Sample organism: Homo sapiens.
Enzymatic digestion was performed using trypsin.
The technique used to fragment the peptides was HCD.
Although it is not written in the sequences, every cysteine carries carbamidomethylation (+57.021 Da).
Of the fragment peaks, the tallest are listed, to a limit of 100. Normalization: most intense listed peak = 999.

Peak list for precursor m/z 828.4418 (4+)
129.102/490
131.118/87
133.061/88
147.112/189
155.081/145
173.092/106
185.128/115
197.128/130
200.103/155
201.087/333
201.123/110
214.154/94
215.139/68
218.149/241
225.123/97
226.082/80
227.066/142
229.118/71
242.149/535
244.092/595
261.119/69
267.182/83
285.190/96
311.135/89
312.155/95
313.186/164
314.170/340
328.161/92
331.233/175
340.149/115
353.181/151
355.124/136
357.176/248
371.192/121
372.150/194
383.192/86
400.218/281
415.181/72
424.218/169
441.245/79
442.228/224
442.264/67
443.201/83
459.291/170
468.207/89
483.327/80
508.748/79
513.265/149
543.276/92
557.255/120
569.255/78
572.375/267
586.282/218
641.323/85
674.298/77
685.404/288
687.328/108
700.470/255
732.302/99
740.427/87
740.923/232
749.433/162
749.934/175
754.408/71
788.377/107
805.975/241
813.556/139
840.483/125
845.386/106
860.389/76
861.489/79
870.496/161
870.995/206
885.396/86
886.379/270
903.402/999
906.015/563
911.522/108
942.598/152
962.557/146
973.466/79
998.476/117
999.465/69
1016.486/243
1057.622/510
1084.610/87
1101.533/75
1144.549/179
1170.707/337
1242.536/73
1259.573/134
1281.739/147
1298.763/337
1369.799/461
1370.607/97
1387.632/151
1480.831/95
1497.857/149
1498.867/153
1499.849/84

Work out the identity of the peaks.
y1 +K (147.112); y2 +A (218.149); y3 +L (331.233); y4 +Q (459.291); y5 +L (572.375); y6 +K (700.470); y7 +L (813.556); y8 +E (942.598); y9 +D (1057.622); y10 +I (1170.707); y11 +Q (1298.763); y12 +A (1369.799); y12^2 (685.404); y13 +Q (1497.857); y13^2 (749.433); y14^2 +L (805.975); y15^2 +E (870.496); y16^2 +A (906.015); y17^2 +I (962.557); b2 +(carb)-KL (285.190); b3 +D (400.218); b5 +GE (586.282); b6 +T (687.328); b7 +T (788.377); b8 +D (903.402); b9 +L (1016.486); b9^2 (508.748); b10 +Q (1144.549); b11 +D (1259.573); b12 +Q (1387.632); y1-H2O (129.102); y2-NH3 (201.123); y4-NH3 (442.264); y11-NH3 (1281.739); y13-NH3 (1480.831); y13-H2O^2 (740.427); y13-NH3^2 (740.923); y15-H2O^2 (861.489); b2-H2O (267.182); b3-NH3 (383.192); b5-NH3 (569.255); b8-H2O (885.396); b8-NH3 (886.379); b8-H2O^2 (443.201); b9-H2O (998.476); b9-NH3 (999.465); b11-NH3 (1242.536); b12-NH3 (1370.607); AE-CO internal (173.092); IA internal (185.128); QA internal (200.103); AE internal (201.087); LQ-CO internal (214.154); LD internal (229.118); LQ internal (242.149); QD internal (244.092); QIA internal (313.186); IAE internal (314.170); QAQ internal (328.161); ELQ-H2O internal (353.181); DLQ internal (357.176); ELQ internal (371.192); QDQ internal (372.150); LDGE internal (415.181); LQAQ internal (441.245); QIAE internal (442.228); LKLQ internal (483.327); y13^2 M+1 (749.934); y15^2 M+1 (870.995); y13 M+1 (1498.867)

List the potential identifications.
(carb)-KLDGETTDLQDQIAELQAQIDELKLQLAK (confidence 0.99)

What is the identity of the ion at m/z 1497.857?
m/z 1497.857: y13, the last 13 residues (QAQIDELKLQLAK), charge 1+.

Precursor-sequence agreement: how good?
The calculated value is m/z 828.4399, and the resulting error is +2.3 ppm.

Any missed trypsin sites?
2, namely after K1 and K24.

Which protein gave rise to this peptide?
Myosin-10 (MYH10, P35580), residues 1059 to 1087.